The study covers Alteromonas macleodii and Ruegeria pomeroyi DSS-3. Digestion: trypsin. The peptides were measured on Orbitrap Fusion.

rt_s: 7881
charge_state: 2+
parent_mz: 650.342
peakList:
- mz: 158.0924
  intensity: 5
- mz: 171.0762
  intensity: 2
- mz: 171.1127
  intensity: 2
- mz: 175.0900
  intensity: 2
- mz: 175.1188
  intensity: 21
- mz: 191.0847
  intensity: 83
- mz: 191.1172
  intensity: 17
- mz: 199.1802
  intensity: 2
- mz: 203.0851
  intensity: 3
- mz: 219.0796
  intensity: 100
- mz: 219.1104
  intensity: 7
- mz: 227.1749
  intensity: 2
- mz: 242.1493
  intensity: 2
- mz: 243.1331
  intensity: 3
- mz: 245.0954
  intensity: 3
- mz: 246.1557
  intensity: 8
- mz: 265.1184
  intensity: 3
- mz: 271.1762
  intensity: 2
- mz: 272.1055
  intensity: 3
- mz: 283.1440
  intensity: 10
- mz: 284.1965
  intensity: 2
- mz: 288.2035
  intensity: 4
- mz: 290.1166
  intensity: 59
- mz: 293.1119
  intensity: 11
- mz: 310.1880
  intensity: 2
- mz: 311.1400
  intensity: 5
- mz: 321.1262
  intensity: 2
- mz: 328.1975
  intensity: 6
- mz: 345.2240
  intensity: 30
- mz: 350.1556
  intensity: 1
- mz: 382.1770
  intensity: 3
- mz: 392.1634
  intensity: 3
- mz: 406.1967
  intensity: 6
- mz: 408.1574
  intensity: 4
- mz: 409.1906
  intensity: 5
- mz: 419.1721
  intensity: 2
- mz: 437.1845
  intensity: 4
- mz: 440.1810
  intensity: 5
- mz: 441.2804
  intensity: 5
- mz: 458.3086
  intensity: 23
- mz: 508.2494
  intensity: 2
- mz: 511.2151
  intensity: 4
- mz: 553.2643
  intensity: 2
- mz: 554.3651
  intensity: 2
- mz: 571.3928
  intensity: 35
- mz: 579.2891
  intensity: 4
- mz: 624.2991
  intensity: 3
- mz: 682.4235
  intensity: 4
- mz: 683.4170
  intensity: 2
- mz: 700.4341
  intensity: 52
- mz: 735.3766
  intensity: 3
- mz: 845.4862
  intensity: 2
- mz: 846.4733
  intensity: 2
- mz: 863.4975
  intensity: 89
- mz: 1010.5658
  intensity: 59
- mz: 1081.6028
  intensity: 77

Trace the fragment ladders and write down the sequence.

For precursor m/z 650.342 and charge 2+: neutral mass 1298.669 Da.

y series read C-terminus first; origin at water plus a proton (19.018):
y1 175.1188: +156.1010 = R
y2 288.2035: +113.0847 = L/I
y3 345.2240: +57.0205 = G
y4 458.3086: +113.0846 = L/I
y5 571.3928: +113.0842 = L/I
y6 700.4341: +129.0413 = E
y7 863.4975: +163.0634 = Y
y8 1010.5658: +147.0683 = F
y9 1081.6028: +71.0370 = A
From: last y ion; to: whole peptide (MH+); difference: 218.07 = perhaps A + M(+15.99), or M + S (order unknown)

b ladder as read from the N-terminus, with a proton (1.007) as the base:
b2 219.0796: +218.0723 = perhaps A + M(+15.99), or M + S (order unknown)
b3 290.1166: +71.0370 = A
b4 437.1845: +147.0679 = F

Putting the steps together: {218.0723}AFYELLGLR. This is not a full sequence. Each L may be isoleucine.

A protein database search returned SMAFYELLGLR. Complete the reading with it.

218.0723 = SM (calculated 218.073)
The whole peptide comes to 1298.669 Da, against 1298.669 measured.

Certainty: 0.99
Peak assignments:
y1-NH3 158.0924
int. LG 171.1127
int. MA-CO 175.0900
y1 175.1188
a2 191.0847
int. AF-CO 191.1172
int. LL-CO 199.1802
int. MA 203.0851
b2 219.0796
int. AF 219.1104
int. LL 227.1749
int. EL 243.1331
int. YE-CO 265.1184
y2-NH3 271.1762
b3-H2O 272.1055
int. FY-CO 283.1440
int. LLG 284.1965
y2 288.2035
b3 290.1166
int. YE 293.1119
int. FY 311.1400
y3-NH3 328.1975
y3 345.2240
int. MAF 350.1556
int. AFY 382.1770
int. YEL 406.1967
a4 409.1906
b4-H2O 419.1721
b4 437.1845
int. FYE 440.1810
y4-NH3 441.2804
y4 458.3086
int. AFYE 511.2151
int. FYEL 553.2643
y5-NH3 554.3651
y5 571.3928
y6-H2O 682.4235
y6 700.4341
y7-H2O 845.4862
y7-NH3 846.4733
y7 863.4975
y8 1010.5658
y9 1081.6028